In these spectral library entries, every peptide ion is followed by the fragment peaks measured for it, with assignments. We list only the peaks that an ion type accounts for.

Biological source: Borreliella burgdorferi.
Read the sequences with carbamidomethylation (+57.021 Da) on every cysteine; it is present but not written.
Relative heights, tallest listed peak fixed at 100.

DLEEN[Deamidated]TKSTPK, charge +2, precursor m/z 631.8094
102.055 14 imm(E)
129.103 57 y1-18
130.087 10 y1-17
147.113 54 y1
201.124 100 a2
229.119 36 b2
244.166 19 y2
358.162 11 b3
372.179 18 LEE internal
661.389 29 y6
776.415 33 y7
887.447 9 y8-18
905.457 26 y8
1016.488 8 y9-18
1034.499 19 y9
Confidence in the match: 0.99